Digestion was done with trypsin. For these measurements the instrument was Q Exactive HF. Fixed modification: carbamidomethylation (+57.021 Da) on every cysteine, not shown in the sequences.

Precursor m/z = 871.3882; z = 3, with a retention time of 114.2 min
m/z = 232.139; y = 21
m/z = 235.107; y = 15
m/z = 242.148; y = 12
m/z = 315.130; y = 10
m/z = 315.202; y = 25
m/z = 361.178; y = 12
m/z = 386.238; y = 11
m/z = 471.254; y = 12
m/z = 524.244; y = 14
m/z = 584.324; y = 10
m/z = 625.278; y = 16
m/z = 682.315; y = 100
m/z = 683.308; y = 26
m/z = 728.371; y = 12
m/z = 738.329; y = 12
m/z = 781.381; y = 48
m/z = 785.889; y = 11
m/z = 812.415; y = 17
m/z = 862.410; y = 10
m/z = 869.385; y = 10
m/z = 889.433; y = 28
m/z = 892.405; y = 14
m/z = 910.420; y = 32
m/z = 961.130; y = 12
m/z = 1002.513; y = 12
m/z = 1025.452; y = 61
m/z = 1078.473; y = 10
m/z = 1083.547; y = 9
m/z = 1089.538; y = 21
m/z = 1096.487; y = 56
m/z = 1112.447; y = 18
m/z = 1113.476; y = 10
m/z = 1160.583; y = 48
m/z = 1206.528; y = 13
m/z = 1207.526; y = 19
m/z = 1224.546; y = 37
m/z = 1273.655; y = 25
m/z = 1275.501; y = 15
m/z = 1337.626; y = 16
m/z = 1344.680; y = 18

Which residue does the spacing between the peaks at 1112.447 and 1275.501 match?
The gap comes to 163.054. The residue that fits is tyrosine (Y), residue mass 163.063.

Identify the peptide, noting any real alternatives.
YAMAGMLMDQYLQADEVGTYEGR
Posterior probability: 0.99
Close rivals: none in contention

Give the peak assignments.
232.139 y2 | 361.178 y3 | 524.244 y4 | 682.315 y6 | 781.381 y7 | 910.420 y8 | 1025.452 y9 | 1096.487 y10 | 1224.546 y11 | 1337.626 y12 | 235.107 b2 | 738.329 b7 | 1112.447 b10 | 1275.501 b11 | 892.405 y8-H2O | 1078.473 y10-H2O | 1206.528 y11-H2O | 1207.526 y11-NH3 | 242.148 int. LQ | 315.130 int. QAD

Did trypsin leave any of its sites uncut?
It has none.

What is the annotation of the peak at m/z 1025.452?
The signal at m/z 1025.452 corresponds to y9, namely the last 9 residues (DEVGTYEGR), charge 1+.